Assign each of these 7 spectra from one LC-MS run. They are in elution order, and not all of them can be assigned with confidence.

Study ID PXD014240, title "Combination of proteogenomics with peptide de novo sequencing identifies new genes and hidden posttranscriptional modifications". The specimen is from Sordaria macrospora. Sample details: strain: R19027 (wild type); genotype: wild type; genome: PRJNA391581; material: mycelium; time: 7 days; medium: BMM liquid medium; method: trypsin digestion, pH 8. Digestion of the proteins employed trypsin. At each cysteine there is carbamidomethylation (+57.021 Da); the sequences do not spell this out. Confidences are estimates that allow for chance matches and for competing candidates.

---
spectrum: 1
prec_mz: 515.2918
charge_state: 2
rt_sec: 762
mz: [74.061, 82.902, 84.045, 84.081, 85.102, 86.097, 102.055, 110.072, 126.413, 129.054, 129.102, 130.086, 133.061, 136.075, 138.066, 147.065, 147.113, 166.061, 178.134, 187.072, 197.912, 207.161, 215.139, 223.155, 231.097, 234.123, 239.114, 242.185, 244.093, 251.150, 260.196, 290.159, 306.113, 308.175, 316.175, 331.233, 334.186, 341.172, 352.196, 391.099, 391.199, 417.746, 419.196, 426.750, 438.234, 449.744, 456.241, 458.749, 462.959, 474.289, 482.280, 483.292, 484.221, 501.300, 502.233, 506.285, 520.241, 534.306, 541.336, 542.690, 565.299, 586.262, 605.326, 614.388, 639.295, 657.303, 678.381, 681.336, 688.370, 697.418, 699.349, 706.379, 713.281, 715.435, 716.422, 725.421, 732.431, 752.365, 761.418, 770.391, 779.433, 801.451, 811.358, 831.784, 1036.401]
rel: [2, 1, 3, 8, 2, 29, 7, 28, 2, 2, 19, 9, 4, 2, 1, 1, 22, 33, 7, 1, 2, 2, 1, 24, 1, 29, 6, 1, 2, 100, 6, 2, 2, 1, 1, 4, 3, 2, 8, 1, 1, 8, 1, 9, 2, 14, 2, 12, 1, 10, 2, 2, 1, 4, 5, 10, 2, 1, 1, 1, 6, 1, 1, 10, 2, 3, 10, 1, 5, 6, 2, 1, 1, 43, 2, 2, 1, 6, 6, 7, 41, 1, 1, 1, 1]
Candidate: LHTLSM(+15.99)AIK, firm
Mods: oxidation on M6
Taxon: Sordaria macrospora
Precursor neutral mass: 1028.569 Da
Order not fixed by the main ion series: S5-M6
Annotated peaks: 251.15 (b_2) | 715.44 (y_7-CH4SO) | 779.43 (y_7) | 86.10 (imm(L/I)) | 110.07 (imm(H)) | 223.16 (a_2) | 147.11 (y_1) | 129.10 (y_1-H2O) | 449.74 (y_8-H2O 2+) | 458.75 (y_8 2+) | 678.38 (y_6) | 614.39 (y_6-CH4SO) | 506.29 (precursor-H2O 2+) | 130.09 (y_1-NH3) | 426.75 (y_8-CH4SO 2+) | 352.20 (b_3) | 84.08 (imm(K-NH3)) | 770.39 (b_7) | 239.11 (int. HT) | 761.42 (y_7-H2O) | 565.30 (y_5) | 260.20 (y_2) | 752.37 (b_7-H2O) | 501.30 (y_5-CH4SO) | 331.23 (y_3) | 334.19 (b_3-H2O) | 699.35 (b_6) | 306.11 (int. SM(+15.99)A) | 74.06 (imm(T)) | 341.17 (b_6-H2O 2+) | 483.29 (precursor-CH4SO 2+) | 419.20 (int. LSM(+15.99)A) | 242.19 (y_2-H2O) | 215.14 (int. TL) | 534.31 (b_5-H2O) | 681.34 (b_6-H2O)

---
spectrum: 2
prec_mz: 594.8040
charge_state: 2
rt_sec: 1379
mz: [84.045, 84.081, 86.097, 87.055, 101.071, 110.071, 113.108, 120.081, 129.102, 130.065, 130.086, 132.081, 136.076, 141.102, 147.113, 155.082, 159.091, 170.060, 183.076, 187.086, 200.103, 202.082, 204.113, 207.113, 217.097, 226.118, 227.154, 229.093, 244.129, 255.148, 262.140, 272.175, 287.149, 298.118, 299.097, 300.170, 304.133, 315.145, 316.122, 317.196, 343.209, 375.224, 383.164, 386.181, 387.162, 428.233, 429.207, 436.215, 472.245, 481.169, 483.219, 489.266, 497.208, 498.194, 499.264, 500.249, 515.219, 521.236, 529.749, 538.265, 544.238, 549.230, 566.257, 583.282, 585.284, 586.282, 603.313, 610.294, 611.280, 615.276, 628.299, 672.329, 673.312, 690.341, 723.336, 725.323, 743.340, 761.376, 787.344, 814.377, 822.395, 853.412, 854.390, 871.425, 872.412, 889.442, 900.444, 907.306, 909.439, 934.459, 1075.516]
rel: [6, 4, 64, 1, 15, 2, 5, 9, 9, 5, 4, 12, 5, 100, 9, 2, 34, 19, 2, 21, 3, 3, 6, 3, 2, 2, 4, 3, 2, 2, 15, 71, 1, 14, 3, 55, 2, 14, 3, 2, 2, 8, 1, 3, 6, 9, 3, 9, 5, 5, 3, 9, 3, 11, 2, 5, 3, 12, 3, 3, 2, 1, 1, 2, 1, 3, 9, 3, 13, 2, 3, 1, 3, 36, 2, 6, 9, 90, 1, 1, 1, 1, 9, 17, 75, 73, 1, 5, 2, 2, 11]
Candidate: IWQASNNIDK, firm
Mods: none
Taxon: Sordaria macrospora
Precursor neutral mass: 1187.593 Da
Order not fixed by the main ion series: none
Annotated peaks: 761.38 (y_7) | 872.41 (y_8-NH3) | 889.44 (y_8) | 272.18 (a_2) | 86.10 (imm(L/I)) | 300.17 (b_2) | 690.34 (y_6) | 159.09 (imm(W)) | 871.43 (y_8-H2O) | 262.14 (y_2) | 101.07 (imm(Q)) | 315.15 (int. WQ) | 1075.52 (y_9) | 436.22 (y_8-H2O 2+) | 603.31 (y_5) | 428.23 (b_3) | 147.11 (y_1) | 129.10 (y_1-H2O) | 489.27 (y_4) | 375.22 (y_3) | 387.16 (int. ASNN) | 84.05 (imm(Q-NH3)) | 472.25 (y_4-NH3) | 84.08 (imm(K-NH3)) | 130.09 (y_1-NH3) | 538.27 (y_9 2+) | 673.31 (y_6-NH3) | 316.12 (int. SNN) | 202.08 (int. SN) | 386.18 (int. WQA) | 586.28 (precursor-NH3 2+) | 229.09 (int. NN) | 529.75 (y_9-NH3 2+) | 200.10 (int. QA) | 429.21 (int. SNNI) | 499.26 (b_4) | 244.13 (y_2-H2O) | 87.06 (imm(N)) | 672.33 (y_6-H2O) | 287.15 (int. WQ-CO) | 814.38 (b_7)

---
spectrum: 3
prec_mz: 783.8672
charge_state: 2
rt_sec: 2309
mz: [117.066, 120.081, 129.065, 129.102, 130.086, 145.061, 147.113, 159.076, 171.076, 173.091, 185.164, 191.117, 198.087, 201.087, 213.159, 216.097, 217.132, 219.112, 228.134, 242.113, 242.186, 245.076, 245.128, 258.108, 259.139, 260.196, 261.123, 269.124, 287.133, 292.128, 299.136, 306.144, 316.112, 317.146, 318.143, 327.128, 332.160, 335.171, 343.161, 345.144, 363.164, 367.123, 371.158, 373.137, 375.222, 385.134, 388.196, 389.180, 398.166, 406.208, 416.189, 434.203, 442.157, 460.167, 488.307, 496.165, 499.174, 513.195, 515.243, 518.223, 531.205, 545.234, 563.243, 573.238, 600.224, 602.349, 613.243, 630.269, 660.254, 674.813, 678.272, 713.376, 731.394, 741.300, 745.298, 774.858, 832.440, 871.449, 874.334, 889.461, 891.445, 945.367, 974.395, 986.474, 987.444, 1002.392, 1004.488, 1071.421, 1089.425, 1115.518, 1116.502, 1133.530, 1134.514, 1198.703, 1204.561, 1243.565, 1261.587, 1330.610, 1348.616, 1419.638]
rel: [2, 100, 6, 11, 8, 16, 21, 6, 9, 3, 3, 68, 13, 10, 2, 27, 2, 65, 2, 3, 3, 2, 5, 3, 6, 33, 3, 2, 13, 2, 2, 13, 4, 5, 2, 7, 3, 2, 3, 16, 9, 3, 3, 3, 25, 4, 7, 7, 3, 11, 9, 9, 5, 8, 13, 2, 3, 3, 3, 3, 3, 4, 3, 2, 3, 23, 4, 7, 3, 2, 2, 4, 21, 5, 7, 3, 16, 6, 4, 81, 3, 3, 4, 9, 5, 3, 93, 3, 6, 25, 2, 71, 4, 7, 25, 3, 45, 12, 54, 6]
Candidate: FASGAEDGTENLDLK, firm
Mods: none
Taxon: Sordaria macrospora
Precursor neutral mass: 1565.720 Da
Order not fixed by the main ion series: F1-A2
Annotated peaks: 120.08 (imm(F)) | 1004.49 (y_9) | 889.46 (y_8) | 1133.53 (y_10) | 191.12 (a_2) | 219.11 (b_2) | 1348.62 (y_13) | 1261.59 (y_12) | 260.20 (y_2) | 216.10 (int. ASG) | 1115.52 (y_10-H2O) | 375.22 (y_3) | 1204.56 (y_11) | 602.35 (y_5) | 731.39 (y_6) | 147.11 (y_1) | 145.06 (int. SG) | 832.44 (y_7) | 488.31 (y_4) | 198.09 (int. ASG-H2O) | 287.13 (int. ASGA) | 306.14 (b_3) | 1330.61 (y_13-H2O) | 406.21 (a_5) | 129.10 (y_1-H2O) | 201.09 (int. AE) | 363.16 (b_4) | 434.20 (b_5) | 416.19 (b_5-H2O) | 986.47 (y_9-H2O) | 130.09 (y_1-NH3) | 159.08 (int. AS) | 871.45 (y_8-H2O) | 129.07 (int. GA) | 713.38 (y_6-H2O) | 316.11 (int. AED) | 545.23 (b_6-H2O) | 563.24 (b_6) | 242.19 (y_2-H2O) | 258.11 (int. GAE) | 774.86 (precursor-H2O 2+) | 373.14 (int. GAED) | 343.16 (int. NLD) | 660.25 (b_7-H2O) | 173.09 (int. AE-CO) | 335.17 (a_4) | 245.08 (int. ED) | 228.13 (int. NL) | 1116.50 (y_10-NH3) | 674.81 (y_13 2+) | 678.27 (b_7) | 117.07 (int. SG-CO)

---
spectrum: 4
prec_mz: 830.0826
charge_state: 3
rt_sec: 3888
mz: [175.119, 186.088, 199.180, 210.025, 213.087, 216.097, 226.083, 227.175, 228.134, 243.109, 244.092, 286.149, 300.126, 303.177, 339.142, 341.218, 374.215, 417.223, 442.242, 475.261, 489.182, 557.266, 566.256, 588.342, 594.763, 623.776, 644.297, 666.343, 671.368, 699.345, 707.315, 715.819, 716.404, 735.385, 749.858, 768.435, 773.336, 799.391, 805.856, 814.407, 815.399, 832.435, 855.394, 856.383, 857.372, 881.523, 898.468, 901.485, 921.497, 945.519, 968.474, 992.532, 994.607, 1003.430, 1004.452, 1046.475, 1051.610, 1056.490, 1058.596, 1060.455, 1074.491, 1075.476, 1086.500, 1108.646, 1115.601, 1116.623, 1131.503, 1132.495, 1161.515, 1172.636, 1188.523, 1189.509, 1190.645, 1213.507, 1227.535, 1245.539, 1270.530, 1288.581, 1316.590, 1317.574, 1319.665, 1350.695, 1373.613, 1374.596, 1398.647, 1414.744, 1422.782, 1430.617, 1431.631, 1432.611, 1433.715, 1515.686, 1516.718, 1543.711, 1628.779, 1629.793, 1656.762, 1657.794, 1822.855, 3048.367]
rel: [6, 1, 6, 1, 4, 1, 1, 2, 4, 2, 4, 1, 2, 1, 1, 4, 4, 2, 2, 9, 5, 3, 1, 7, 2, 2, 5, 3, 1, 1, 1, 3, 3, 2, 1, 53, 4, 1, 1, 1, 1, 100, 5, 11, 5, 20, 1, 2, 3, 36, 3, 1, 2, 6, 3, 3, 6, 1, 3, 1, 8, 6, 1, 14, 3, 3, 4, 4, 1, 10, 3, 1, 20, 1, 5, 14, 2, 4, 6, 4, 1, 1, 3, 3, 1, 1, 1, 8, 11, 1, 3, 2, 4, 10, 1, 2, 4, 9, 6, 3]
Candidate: GLDRDSPDFAGGGAGGILPM(+15.99)ITAQR, firm
Mods: oxidation on M20
Taxon: Sordaria macrospora
Precursor neutral mass: 2487.226 Da
Order not fixed by the main ion series: G1-R4, P7-D8
Annotated peaks: 832.44 (y_7) | 768.44 (y_7-CH4SO) | 945.52 (y_8) | 881.52 (y_8-CH4SO) | 1108.65 (y_11-CH4SO) | 1245.54 (b_13) | 856.38 (b_8) | 1431.63 (b_16 iso1) | 1172.64 (y_11) | 1543.71 (b_17) | 475.26 (y_4) | 1074.49 (b_10) | 1430.62 (b_16) | 588.34 (y_5) | 199.18 (int. IL-CO) | 1316.59 (b_14) | 1003.43 (b_9) | 175.12 (y_1) | 644.30 (b_6) | 1227.54 (b_13-H2O) | 1288.58 (a_14) | 341.22 (int. GGIL) | 228.13 (int. GGI) | 1131.50 (b_11) | 374.22 (y_3) | 213.09 (int. PD) | 1373.61 (b_15) | 1058.60 (y_9) | 715.82 (b_16 2+) | 557.27 (b_5) | 1188.52 (b_12) | 994.61 (y_9-CH4SO) | 243.11 (int. AGGG) | 735.39 (y_6) | 227.18 (int. IL) | 442.24 (b_4) | 594.76 (b_12 2+) | 707.32 (b_16-NH3 2+) | 286.15 (y_2-NH3) | 303.18 (y_2) | 1056.49 (b_10-H2O) | 566.26 (b_11 2+) | 815.40 (y_7-NH3) | 186.09 (int. AGG) | 1414.74 (y_15)

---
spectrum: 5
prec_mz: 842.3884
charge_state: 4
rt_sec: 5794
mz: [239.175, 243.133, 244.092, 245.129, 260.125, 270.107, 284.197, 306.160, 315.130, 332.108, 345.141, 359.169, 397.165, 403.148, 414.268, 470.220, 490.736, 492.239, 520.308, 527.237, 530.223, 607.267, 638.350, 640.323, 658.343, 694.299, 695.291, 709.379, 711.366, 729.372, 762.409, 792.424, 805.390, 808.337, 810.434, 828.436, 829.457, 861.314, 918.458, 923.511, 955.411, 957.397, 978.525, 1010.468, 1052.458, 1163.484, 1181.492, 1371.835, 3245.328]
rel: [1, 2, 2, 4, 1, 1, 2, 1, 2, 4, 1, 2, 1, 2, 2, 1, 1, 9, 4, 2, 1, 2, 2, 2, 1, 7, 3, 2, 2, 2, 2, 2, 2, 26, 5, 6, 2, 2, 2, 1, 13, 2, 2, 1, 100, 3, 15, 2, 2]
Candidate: GLLGTESAVIDGVTNENATDDIEPFNSDWMR, good
Mods: none
Taxon: Sordaria macrospora
Precursor neutral mass: 3365.524 Da
Order not fixed by the main ion series: G1-L3, G4-S7, I10-I22, M30-R31
Annotated peaks: 1052.46 (y_8) | 808.34 (y_6) | 1181.49 (y_9) | 955.41 (y_7) | 492.24 (y_3) | 694.30 (y_5) | 828.44 (b_9) | 810.43 (b_9-H2O) | 245.13 (int. PF) | 332.11 (int. TDD) | 1163.48 (y_9-H2O) | 607.27 (y_4) | 711.37 (b_8-H2O) | 243.13 (int. IE) | 315.13 (int. ENA) | 403.15 (int. ATDD) | 284.20 (b_3) | 244.09 (int. NE) | 729.37 (b_8) | 640.32 (b_7-H2O) | 359.17 (int. PFN) | 345.14 (int. TNE) | 923.51 (b_10-H2O) | 658.34 (b_7) | 306.16 (y_2)

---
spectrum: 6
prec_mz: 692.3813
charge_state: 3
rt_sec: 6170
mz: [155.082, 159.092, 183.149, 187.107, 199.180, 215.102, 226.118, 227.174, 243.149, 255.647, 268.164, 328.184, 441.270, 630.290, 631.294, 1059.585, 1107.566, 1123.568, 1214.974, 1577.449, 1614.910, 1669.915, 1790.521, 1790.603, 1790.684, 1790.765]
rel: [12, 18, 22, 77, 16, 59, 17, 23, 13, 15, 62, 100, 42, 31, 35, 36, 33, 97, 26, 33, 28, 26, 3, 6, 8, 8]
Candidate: DVLIIPGLMPIQSYQM(+15.99)IK, tentative
Precursor neutral mass: 2074.122 Da
Annotated peaks: 328.18 (b_3) | 1123.57 (y_9) | 187.11 (a_2) | 268.16 (int. IPG) | 215.10 (b_2) | 441.27 (b_4) | 1059.59 (y_9-CH4SO) | 227.17 (int. LI) | 199.18 (int. LI-CO) | 155.08 (int. PG)

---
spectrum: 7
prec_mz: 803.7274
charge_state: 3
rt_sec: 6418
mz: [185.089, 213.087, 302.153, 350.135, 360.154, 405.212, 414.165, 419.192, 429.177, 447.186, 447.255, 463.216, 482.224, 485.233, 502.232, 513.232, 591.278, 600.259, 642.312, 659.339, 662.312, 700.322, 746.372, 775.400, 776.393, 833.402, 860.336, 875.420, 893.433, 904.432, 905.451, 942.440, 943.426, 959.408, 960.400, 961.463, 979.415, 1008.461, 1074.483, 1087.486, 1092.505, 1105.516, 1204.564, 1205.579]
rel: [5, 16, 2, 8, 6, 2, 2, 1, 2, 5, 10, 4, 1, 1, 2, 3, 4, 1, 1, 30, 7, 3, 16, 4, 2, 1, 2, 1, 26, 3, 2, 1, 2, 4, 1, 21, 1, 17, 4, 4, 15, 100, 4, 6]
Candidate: ADYLQALEGMIVPDFSPDSNVK, firm
Mods: none
Taxon: Sordaria macrospora
Precursor neutral mass: 2408.160 Da
Order not fixed by the main ion series: A1-Y3, P17-D18, S19-K22
Annotated peaks: 1105.52 (y_10) | 659.34 (y_6) | 893.43 (y_8) | 961.46 (b_9) | 1008.46 (y_9) | 213.09 (int. PD) | 746.37 (y_7) | 1092.51 (b_10) | 447.26 (y_4) | 350.14 (b_3) | 662.31 (b_6) | 1205.58 (b_11) | 360.15 (int. PDF) | 447.19 (int. PDFS) | 775.40 (b_7) | 591.28 (b_5) | 463.22 (b_4) | 1074.48 (b_10-H2O) | 513.23 (int. PDSNV) | 904.43 (b_8) | 302.15 (int. GMI) | 405.21 (int. YLQ) | 414.17 (int. PDSN) | 642.31 (y_6-NH3) | 875.42 (y_8-H2O)